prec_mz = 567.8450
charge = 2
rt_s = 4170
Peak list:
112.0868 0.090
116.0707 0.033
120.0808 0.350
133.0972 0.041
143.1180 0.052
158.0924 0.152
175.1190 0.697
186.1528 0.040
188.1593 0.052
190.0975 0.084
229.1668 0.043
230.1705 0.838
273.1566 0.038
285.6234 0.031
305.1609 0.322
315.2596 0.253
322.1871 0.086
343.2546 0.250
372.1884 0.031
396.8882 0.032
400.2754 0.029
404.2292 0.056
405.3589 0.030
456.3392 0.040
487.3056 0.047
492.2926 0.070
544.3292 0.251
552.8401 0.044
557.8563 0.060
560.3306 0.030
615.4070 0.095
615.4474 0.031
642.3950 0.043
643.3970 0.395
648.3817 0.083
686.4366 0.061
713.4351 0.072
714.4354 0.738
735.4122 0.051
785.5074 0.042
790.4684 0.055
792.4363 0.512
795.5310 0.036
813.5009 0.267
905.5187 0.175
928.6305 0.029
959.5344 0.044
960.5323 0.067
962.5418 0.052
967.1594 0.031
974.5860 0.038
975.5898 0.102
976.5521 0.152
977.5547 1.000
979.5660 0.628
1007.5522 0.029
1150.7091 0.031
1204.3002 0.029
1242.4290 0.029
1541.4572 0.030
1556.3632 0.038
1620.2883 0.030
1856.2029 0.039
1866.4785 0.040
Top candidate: (tmt)-IGSGVAVFR (99%)
Calculated monoisotopic mass: 1133.6760 Da | Precursor error: -0.5 ppm | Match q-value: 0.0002 | Source protein: Xaa-Pro aminopeptidase (Synpcc7942_0075, Q31S62) | Protein positions: 19-27 | Protein's organism: Synechococcus elongatus | Precursor neutral mass: 1133.675 Da
Fragment annotation: 175.12 -> y1, 322.19 -> y2, 492.29 -> y4, 648.38 -> y6, 735.41 -> y7, 792.44 -> y8, 343.25 -> b1, 400.28 -> b2, 487.31 -> b3, 544.33 -> b4, 643.40 -> b5, 714.44 -> b6, 813.50 -> b7, 158.09 -> y1-NH3, 305.16 -> y2-NH3, 404.23 -> y3-NH3, 315.26 -> a1, 615.41 -> a5, 686.44 -> a6, 785.51 -> a7, 112.09 -> immonium R-NH3, 120.08 -> immonium F, 230.17 -> whole tag

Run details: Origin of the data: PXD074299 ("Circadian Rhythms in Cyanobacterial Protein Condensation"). Sample from Synechococcus elongatus PCC 7942 = FACHB-805. The study asks how the circadian clock controls glycogen metabolism in the cyanobacterium Synechococcus elongatus PCC 7942, focusing on rhythmic condensation of glycogen synthase GlgA. Cells collected at dawn and dusk were separated into insoluble pellet and soluble supernatant fractions, and their proteomes were compared by TMT-labelled quantitative proteomics. Conditions of this sample: strain: PCC 7942; time: dusk; extract: insoluble pellet fraction. Digestion protease: trypsin. Fragmentation by HCD; spectra measured on Orbitrap Fusion Lumos.